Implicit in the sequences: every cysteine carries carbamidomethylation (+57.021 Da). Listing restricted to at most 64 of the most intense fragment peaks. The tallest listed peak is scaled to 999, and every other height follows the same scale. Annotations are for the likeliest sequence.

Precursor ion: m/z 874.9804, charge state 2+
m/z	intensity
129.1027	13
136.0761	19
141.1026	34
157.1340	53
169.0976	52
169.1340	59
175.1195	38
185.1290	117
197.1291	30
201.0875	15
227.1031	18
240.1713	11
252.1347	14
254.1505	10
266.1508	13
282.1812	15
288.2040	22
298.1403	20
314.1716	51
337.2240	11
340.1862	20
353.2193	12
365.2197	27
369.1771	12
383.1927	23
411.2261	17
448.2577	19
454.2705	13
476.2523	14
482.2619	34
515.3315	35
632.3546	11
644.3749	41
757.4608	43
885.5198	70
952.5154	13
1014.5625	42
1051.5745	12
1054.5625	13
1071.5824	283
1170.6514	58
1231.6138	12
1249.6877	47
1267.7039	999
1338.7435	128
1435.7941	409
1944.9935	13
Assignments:
y11	1267.7039
y13	1435.7941
y9	1071.5824
y12	1338.7435
b2	185.1290
y7	885.5198
internal PV-CO	169.1340
y10	1170.6514
a2	157.1340
internal PA	169.0976
b3	314.1716
y11-H2O	1249.6877
y6	757.4608
y8	1014.5625
y5	644.3749
y1	175.1195
y4	515.3315
internal PA-CO	141.1026
b5	482.2619
internal PV	197.1291
internal PAPV	365.2197
internal PVGE	383.1927
y2	288.2040
internal AEP	298.1403
internal EP	227.1031
b4	411.2261
internal AE	201.0875
internal PAP	266.1508
a5	454.2705
y9-NH3	1054.5625
internal AEPA	369.1771
internal PVG	254.1505
Ranking:
#1 LAEPAPVGEQLENILR (99%)
Modified residues: none
Chemical formula: C77H129N21O25
Error: -0.3 ppm
Neutral mass: 1747.946 Da

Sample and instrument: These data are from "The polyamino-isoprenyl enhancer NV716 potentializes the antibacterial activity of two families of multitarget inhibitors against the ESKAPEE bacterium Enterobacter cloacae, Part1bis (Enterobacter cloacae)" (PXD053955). The sample was prepared from Enterobacter cloacae. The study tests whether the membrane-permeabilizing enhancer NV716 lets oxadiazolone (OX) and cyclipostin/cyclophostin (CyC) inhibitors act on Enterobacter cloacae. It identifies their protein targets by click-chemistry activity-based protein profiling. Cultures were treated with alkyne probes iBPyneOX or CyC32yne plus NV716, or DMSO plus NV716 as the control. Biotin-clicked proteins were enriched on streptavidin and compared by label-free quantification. Sample details: strain: ATCC 23355; material: cell lysate; extract: streptavidin enrichment of click-labelled proteins. Cleaved with trypsin. Data were collected on Q Exactive Plus. Multiply charged fragments may be listed at their singly charged m/z, since the data were charge-deconvoluted.